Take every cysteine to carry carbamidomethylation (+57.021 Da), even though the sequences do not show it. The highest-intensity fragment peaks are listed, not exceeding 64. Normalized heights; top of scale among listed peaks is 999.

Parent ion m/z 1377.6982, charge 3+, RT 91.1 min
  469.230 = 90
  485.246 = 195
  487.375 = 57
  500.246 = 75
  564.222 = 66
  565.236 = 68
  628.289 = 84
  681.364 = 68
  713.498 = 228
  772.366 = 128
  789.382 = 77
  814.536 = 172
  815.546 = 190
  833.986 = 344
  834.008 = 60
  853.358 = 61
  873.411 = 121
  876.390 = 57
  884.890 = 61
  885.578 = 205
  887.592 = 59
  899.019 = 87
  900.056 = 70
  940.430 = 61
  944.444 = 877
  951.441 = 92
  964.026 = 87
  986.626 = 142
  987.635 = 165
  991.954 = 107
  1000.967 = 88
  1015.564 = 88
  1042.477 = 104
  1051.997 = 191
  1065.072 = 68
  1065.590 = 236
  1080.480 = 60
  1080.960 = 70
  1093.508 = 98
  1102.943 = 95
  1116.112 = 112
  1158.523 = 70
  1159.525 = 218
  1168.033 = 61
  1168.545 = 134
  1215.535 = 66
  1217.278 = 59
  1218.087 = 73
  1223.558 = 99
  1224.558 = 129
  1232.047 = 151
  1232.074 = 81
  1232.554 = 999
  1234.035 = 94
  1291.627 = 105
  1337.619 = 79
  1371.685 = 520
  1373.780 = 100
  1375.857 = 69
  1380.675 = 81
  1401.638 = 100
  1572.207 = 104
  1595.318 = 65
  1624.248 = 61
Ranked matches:
1. HLYAGESTATTDQPDSQLATTM[Oxidation]EPLENNLTATNLLLLK	60%
Precursor neutral mass: 4130.073 Da
Peak assignments: internal EPLE at 469.230, b(4) at 485.246, y(6) at 713.498, y(7) at 814.536, y(15)++ at 833.986, y(8) at 885.578, y(9) at 986.626, y(9) isotope at 987.635, b(22)-H2O++ at 1159.525, precursor-H2O+++ at 1371.685

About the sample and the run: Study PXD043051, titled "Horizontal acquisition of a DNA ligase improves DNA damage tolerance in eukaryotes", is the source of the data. Organism: Adineta vaga. Experimental condition: material: whole animal soluble protein extract. The sample was digested using trypsin. Mass spectrometer used: timsTOF Pro.